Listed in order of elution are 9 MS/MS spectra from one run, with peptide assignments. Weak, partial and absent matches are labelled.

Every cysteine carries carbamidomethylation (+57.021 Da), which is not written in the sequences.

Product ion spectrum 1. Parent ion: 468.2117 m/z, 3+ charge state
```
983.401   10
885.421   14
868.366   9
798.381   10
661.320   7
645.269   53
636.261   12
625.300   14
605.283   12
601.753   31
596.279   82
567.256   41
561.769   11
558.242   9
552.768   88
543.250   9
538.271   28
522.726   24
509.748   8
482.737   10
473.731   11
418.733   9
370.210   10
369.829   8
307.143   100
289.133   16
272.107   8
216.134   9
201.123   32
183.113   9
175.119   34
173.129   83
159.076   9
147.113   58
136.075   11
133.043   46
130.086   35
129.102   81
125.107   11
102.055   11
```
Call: LSSAGPRS[Phospho]PYCK
Confidence: 0.98
Formula: C56H92N17O21PS
Backbone bonds with an ion: 7 of 11
Protein: ATPase family AAA domain-containing protein 2 (ATAD2, Q6PL18)
Protein's organism: Homo sapiens
Neutral mass: 1401.613 Da
Marked peaks:
```
983.401   10 <unknown>
885.421   14 <unknown>
868.366   9 <unknown>
798.381   10 <unknown>
661.320   7 <unknown>
645.269   53 <y11++>
636.261   12 <y11-H2O++>
625.300   14 <unknown>
605.283   12 <unknown>
601.753   31 <y10++>
596.279   82 <y11-H3PO4++>
567.256   41 <y4>
561.769   11 <unknown>
558.242   9 <y9++>
552.768   88 <y10-H3PO4++>
543.250   9 <unknown>
538.271   28 <unknown>
522.726   24 <y8++>
509.748   8 <unknown>
482.737   10 <unknown>
473.731   11 <y8-H3PO4++>
418.733   9 <unknown>
370.210   10 <unknown>
369.829   8 <unknown>
307.143   100 <y2>
289.133   16 <y2-H2O>
272.107   8 <unknown>
216.134   9 <unknown>
201.123   32 <b2>
183.113   9 <b2-H2O>
175.119   34 <unknown>
173.129   83 <a2>
159.076   9 <int. SA>
147.113   58 <y1>
136.075   11 <imm(Y)>
133.043   46 <imm(C(cam))>
130.086   35 <y1-NH3>
129.102   81 <y1-H2O>
125.107   11 <unknown>
102.055   11 <unknown>
```

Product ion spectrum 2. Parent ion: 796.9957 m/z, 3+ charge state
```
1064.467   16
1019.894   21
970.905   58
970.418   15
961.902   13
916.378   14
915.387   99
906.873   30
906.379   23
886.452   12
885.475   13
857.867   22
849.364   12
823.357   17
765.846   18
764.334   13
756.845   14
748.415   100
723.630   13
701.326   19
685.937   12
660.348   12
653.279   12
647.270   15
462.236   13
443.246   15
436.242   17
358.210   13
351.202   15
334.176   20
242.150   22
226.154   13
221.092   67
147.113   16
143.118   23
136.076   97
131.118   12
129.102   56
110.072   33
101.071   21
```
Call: YGLQDS[Phospho]DEEEEEHPSKTSTK
Confidence: 0.99
Formula: C95H146N25O45P
Backbone bonds with an ion: 11 of 19
Protein: Nuclear pore complex protein Nup98-Nup96 (NUP98, P52948)
Protein's organism: Homo sapiens
Neutral mass: 2387.965 Da
Marked peaks:
```
1064.467   16 <y19-H3PO4++>
1019.894   21 <y17-NH3++>
970.905   58 <unknown>
970.418   15 <unknown>
961.902   13 <unknown>
916.378   14 <unknown>
915.387   99 <y16-H3PO4++>
906.873   30 <y15++>
906.379   23 <unknown>
886.452   12 <unknown>
885.475   13 <y8>
857.867   22 <y15-H3PO4++>
849.364   12 <unknown>
823.357   17 <y14++>
765.846   18 <y13++>
764.334   13 <parent-H3PO4+++>
756.845   14 <y13-H2O++>
748.415   100 <y7>
723.630   13 <y18+++>
701.326   19 <y12++>
685.937   12 <y17+++>
660.348   12 <unknown>
653.279   12 <unknown>
647.270   15 <unknown>
462.236   13 <b4>
443.246   15 <y8++>
436.242   17 <y4>
358.210   13 <unknown>
351.202   15 <unknown>
334.176   20 <b3>
242.150   22 <int. LQ>
226.154   13 <unknown>
221.092   67 <b2>
147.113   16 <y1>
143.118   23 <unknown>
136.076   97 <imm(Y)>
131.118   12 <unknown>
129.102   56 <y1-H2O>
110.072   33 <imm(H)>
101.071   21 <imm(Q)>
```

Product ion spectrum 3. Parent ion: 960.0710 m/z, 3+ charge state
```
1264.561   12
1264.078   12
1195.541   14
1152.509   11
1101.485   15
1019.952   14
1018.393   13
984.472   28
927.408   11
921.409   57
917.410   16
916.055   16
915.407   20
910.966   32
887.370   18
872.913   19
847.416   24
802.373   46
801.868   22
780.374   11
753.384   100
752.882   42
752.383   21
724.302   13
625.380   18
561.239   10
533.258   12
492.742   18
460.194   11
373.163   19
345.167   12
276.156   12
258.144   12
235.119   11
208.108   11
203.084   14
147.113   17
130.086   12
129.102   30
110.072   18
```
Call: SS[Phospho]PHSTYYMGQSSSGGSIHSNLEQEK
Confidence: 0.70
Alternative assignments: S[Phospho]SPHSTYYMGQSSSGGSIHSNLEQEK (0.15)
Protein: Kinase D-interacting substrate of 220 kDa (KIDINS220, Q9ULH0)
Protein's organism: Homo sapiens
Neutral mass: 2877.191 Da
Marked peaks (top candidate):
```
1264.561   12 <unknown>
1264.078   12 <y23++>
1195.541   14 <y22++>
1152.509   11 <unknown>
1101.485   15 <y20++>
1019.952   14 <y19++>
1018.393   13 <unknown>
984.472   28 <y8>
927.408   11 <parent-H3PO4+++>
921.409   57 <unknown>
917.410   16 <unknown>
916.055   16 <unknown>
915.407   20 <unknown>
910.966   32 <unknown>
887.370   18 <unknown>
872.913   19 <y17++>
847.416   24 <y7>
802.373   46 <unknown>
801.868   22 <unknown>
780.374   11 <y15++>
753.384   100 <unknown>
752.882   42 <unknown>
752.383   21 <unknown>
724.302   13 <unknown>
625.380   18 <unknown>
561.239   10 <unknown>
533.258   12 <y4>
492.742   18 <y8++>
460.194   11 <unknown>
373.163   19 <unknown>
345.167   12 <unknown>
276.156   12 <y2>
258.144   12 <y2-H2O>
235.119   11 <unknown>
208.108   11 <unknown>
203.084   14 <unknown>
147.113   17 <y1>
130.086   12 <y1-NH3>
129.102   30 <y1-H2O>
110.072   18 <imm(H)>
```

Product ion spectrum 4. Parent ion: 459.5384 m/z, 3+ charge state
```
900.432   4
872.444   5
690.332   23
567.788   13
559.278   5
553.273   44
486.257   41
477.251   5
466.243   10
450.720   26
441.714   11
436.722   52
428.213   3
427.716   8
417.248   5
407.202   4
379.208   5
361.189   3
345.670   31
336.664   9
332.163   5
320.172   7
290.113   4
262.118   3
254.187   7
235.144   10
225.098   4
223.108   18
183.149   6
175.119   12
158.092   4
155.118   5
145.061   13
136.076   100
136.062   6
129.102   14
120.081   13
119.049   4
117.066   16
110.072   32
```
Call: GSYVS[Phospho]IHSSGFR
Confidence: 0.99
Formula: C57H86N17O21P
Backbone bonds with an ion: 6 of 11
Neutral mass: 1375.593 Da
Marked peaks:
```
900.432   4 <unknown>
872.444   5 <y8-H3PO4>
690.332   23 <y6>
567.788   13 <y10-H3PO4++>
559.278   5 <unknown>
553.273   44 <y5>
486.257   41 <y9-H3PO4++>
477.251   5 <unknown>
466.243   10 <y4>
450.720   26 <unknown>
441.714   11 <unknown>
436.722   52 <y8-H3PO4++>
428.213   3 <unknown>
427.716   8 <unknown>
417.248   5 <unknown>
407.202   4 <b8-H3PO4++>
379.208   5 <y3>
361.189   3 <unknown>
345.670   31 <y6++>
336.664   9 <y6-H2O++>
332.163   5 <unknown>
320.172   7 <unknown>
290.113   4 <b3-H2O>
262.118   3 <unknown>
254.187   7 <unknown>
235.144   10 <unknown>
225.098   4 <int. HS>
223.108   18 <unknown>
183.149   6 <unknown>
175.119   12 <y1>
158.092   4 <y1-NH3>
155.118   5 <unknown>
145.061   13 <b2>
136.076   100 <imm(Y)>
136.062   6 <unknown>
129.102   14 <unknown>
120.081   13 <imm(F)>
119.049   4 <unknown>
117.066   16 <a2>
110.072   32 <imm(H)>
```

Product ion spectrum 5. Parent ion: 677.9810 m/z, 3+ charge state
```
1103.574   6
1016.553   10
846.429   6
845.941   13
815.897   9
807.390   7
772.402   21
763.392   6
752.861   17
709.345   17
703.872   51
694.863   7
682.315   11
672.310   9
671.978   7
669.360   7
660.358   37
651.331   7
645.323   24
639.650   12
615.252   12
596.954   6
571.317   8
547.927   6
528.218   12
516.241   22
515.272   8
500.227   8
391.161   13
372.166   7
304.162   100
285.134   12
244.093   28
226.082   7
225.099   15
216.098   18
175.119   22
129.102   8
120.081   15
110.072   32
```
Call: NEFHSPIGLTRPS[Phospho]PDER
Confidence: 0.95
Formula: C84H131N26O31P
Backbone bonds with an ion: 7 of 16
Protein: Myocyte-specific enhancer factor 2C (MEF2C, Q06413)
Protein's organism: Homo sapiens
Neutral mass: 2030.921 Da
Marked peaks:
```
1103.574   6 <unknown>
1016.553   10 <unknown>
846.429   6 <unknown>
845.941   13 <y15-H3PO4++>
815.897   9 <b15-H3PO4++>
807.390   7 <unknown>
772.402   21 <y14-H3PO4++>
763.392   6 <unknown>
752.861   17 <y13++>
709.345   17 <y12++>
703.872   51 <y13-H3PO4++>
694.863   7 <unknown>
682.315   11 <y6-H3PO4>
672.310   9 <parent-NH3+++>
671.978   7 <parent-H2O+++>
669.360   7 <unknown>
660.358   37 <y12-H3PO4++>
651.331   7 <unknown>
645.323   24 <parent-H3PO4+++>
639.650   12 <unknown>
615.252   12 <b5>
596.954   6 <y15+++>
571.317   8 <unknown>
547.927   6 <y14+++>
528.218   12 <b4>
516.241   22 <y4>
515.272   8 <unknown>
500.227   8 <a4>
391.161   13 <b3>
372.166   7 <int. FHS>
304.162   100 <y2>
285.134   12 <int. FH>
244.093   28 <b2>
226.082   7 <b2-H2O>
225.099   15 <int. HS>
216.098   18 <a2>
175.119   22 <y1>
129.102   8 <unknown>
120.081   15 <imm(F)>
110.072   32 <imm(H)>
```

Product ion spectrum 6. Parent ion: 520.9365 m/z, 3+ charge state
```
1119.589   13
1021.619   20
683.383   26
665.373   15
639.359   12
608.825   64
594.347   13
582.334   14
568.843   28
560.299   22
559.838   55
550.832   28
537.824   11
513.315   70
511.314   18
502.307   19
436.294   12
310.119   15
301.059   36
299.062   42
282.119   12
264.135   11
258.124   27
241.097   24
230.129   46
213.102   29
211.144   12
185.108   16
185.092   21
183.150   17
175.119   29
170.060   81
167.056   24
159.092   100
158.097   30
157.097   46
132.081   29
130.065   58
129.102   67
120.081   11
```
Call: WASPPLKTS[Phospho]PQLR
Confidence: 0.95
Formula: C68H110N19O21P
Backbone bonds with an ion: 5 of 12
Protein: Histone-lysine N-methyltransferase 2B (KMT2B, Q9UMN6)
Protein's organism: Homo sapiens
Neutral mass: 1559.788 Da
Marked peaks:
```
1119.589   13 <y9>
1021.619   20 <y9-H3PO4>
683.383   26 <y6-H3PO4>
665.373   15 <unknown>
639.359   12 <unknown>
608.825   64 <y10++>
594.347   13 <unknown>
582.334   14 <y5-H3PO4>
568.843   28 <unknown>
560.299   22 <y9++>
559.838   55 <y10-H3PO4++>
550.832   28 <unknown>
537.824   11 <unknown>
513.315   70 <y4>
511.314   18 <y9-H3PO4++>
502.307   19 <unknown>
436.294   12 <int. PPLK>
310.119   15 <unknown>
301.059   36 <unknown>
299.062   42 <unknown>
282.119   12 <unknown>
264.135   11 <unknown>
258.124   27 <b2>
241.097   24 <unknown>
230.129   46 <a2>
213.102   29 <unknown>
211.144   12 <int. PL>
185.108   16 <unknown>
185.092   21 <int. SP>
183.150   17 <int. PL-CO>
175.119   29 <y1>
170.060   81 <unknown>
167.056   24 <unknown>
159.092   100 <imm(W)>
158.097   30 <unknown>
157.097   46 <int. SP-CO>
132.081   29 <unknown>
130.065   58 <unknown>
129.102   67 <unknown>
120.081   11 <unknown>
```

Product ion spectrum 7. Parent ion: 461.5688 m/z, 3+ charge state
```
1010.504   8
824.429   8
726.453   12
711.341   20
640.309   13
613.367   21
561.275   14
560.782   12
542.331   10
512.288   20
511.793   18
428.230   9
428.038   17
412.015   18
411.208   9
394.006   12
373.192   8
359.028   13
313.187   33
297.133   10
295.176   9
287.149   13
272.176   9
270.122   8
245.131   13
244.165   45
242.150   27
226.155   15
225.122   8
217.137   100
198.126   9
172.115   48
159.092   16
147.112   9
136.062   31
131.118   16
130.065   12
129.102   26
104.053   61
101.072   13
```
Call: MLQWLATKS[Phospho]PK
Confidence: 0.98
Formula: C60H100N15O18PS
Backbone bonds with an ion: 7 of 10
Protein: Abasic site processing protein HMCES (HMCES, Q96FZ2)
Protein's organism: Homo sapiens
Neutral mass: 1381.685 Da
Marked peaks:
```
1010.504   8 <y8>
824.429   8 <y7>
726.453   12 <y7-H3PO4>
711.341   20 <y6>
640.309   13 <y5>
613.367   21 <y6-H3PO4>
561.275   14 <unknown>
560.782   12 <y9-H2O++>
542.331   10 <y5-H3PO4>
512.288   20 <unknown>
511.793   18 <unknown>
428.230   9 <int. LQW>
428.038   17 <unknown>
412.015   18 <unknown>
411.208   9 <unknown>
394.006   12 <unknown>
373.192   8 <b3>
359.028   13 <unknown>
313.187   33 <y3-H3PO4>
297.133   10 <unknown>
295.176   9 <unknown>
287.149   13 <unknown>
272.176   9 <unknown>
270.122   8 <unknown>
245.131   13 <b2>
244.165   45 <y2>
242.150   27 <int. LQ>
226.155   15 <y2-H2O>
225.122   8 <unknown>
217.137   100 <a2>
198.126   9 <unknown>
172.115   48 <unknown>
159.092   16 <imm(W)>
147.112   9 <y1>
136.062   31 <unknown>
131.118   16 <unknown>
130.065   12 <unknown>
129.102   26 <y1-H2O>
104.053   61 <imm(M)>
101.072   13 <imm(Q)>
```

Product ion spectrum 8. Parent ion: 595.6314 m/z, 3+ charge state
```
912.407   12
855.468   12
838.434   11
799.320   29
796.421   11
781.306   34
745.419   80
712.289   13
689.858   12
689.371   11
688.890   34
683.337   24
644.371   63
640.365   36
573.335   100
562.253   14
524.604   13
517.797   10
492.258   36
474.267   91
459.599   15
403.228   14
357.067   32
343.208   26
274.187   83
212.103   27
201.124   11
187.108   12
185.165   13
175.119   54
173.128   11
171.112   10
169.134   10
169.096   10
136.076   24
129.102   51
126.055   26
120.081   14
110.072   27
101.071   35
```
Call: KSSS[Phospho]LESLQTAVAEVR
Confidence: 0.40
Alternative assignments: KSS[Phospho]SLESLQTAVAEVR (0.30); KS[Phospho]SSLESLQTAVAEVR (0.25)
Protein: Partitioning defective 3 homolog B (PARD3B, Q8TEW8)
Protein's organism: Homo sapiens
Neutral mass: 1783.872 Da
Marked peaks (top candidate):
```
912.407   12 <b8>
855.468   12 <y8-H2O>
838.434   11 <unknown>
799.320   29 <b7>
796.421   11 <unknown>
781.306   34 <b7-H2O>
745.419   80 <y7>
712.289   13 <b6>
689.858   12 <unknown>
689.371   11 <unknown>
688.890   34 <unknown>
683.337   24 <unknown>
644.371   63 <y6>
640.365   36 <unknown>
573.335   100 <y5>
562.253   14 <b10-H2O++>
524.604   13 <unknown>
517.797   10 <unknown>
492.258   36 <unknown>
474.267   91 <y4>
459.599   15 <unknown>
403.228   14 <y3>
357.067   32 <unknown>
343.208   26 <unknown>
274.187   83 <y2>
212.103   27 <unknown>
201.124   11 <int. SL>
187.108   12 <unknown>
185.165   13 <unknown>
175.119   54 <y1>
173.128   11 <int. SL-CO>
171.112   10 <int. AV>
169.134   10 <unknown>
169.096   10 <unknown>
136.076   24 <unknown>
129.102   51 <unknown>
126.055   26 <unknown>
120.081   14 <unknown>
110.072   27 <unknown>
101.071   35 <imm(Q)>
```

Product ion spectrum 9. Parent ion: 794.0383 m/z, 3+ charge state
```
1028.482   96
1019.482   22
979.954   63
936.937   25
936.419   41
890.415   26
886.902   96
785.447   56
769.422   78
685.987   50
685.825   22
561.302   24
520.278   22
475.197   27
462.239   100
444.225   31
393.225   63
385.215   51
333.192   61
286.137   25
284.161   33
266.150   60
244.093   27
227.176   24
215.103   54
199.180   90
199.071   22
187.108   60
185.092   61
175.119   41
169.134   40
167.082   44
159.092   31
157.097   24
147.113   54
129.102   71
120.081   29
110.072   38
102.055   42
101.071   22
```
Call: LLPSVWSESEDGAGS[Phospho]PPPYRR
Confidence: 0.90
Formula: C102H155N28O36P
Backbone bonds with an ion: 3 of 20
Protein: Methyl-CpG-binding domain protein 1 (MBD1, Q9UIS9)
Protein's organism: Homo sapiens
Neutral mass: 2379.093 Da
Marked peaks:
```
1028.482   96 <y19-H3PO4++>
1019.482   22 <unknown>
979.954   63 <y18-H3PO4++>
936.937   25 <unknown>
936.419   41 <y17-H3PO4++>
890.415   26 <unknown>
886.902   96 <y16-H3PO4++>
785.447   56 <y6>
769.422   78 <unknown>
685.987   50 <unknown>
685.825   22 <y13-H3PO4++>
561.302   24 <unknown>
520.278   22 <y10-H3PO4++>
475.197   27 <unknown>
462.239   100 <unknown>
444.225   31 <unknown>
393.225   63 <y6++>
385.215   51 <unknown>
333.192   61 <unknown>
286.137   25 <unknown>
284.161   33 <int. PSV>
266.150   60 <int. PSV-H2O>
244.093   27 <int. DGA>
227.176   24 <b2>
215.103   54 <unknown>
199.180   90 <a2>
199.071   22 <unknown>
187.108   60 <unknown>
185.092   61 <unknown>
175.119   41 <y1>
169.134   40 <unknown>
167.082   44 <unknown>
159.092   31 <imm(W)>
157.097   24 <unknown>
147.113   54 <unknown>
129.102   71 <unknown>
120.081   29 <unknown>
110.072   38 <unknown>
102.055   42 <imm(E)>
101.071   22 <unknown>
```

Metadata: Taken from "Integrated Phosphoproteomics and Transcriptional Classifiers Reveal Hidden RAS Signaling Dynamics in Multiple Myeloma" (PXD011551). Organism of origin: Homo sapiens. Sample details: health: multiple myeloma; strain: MM.1S; extract: phosphopeptide enrichment (Fe3+-IMAC). Proteins were subjected to digestion with trypsin. Peptides were fragmented with HCD and the spectra were recorded on Q Exactive Plus.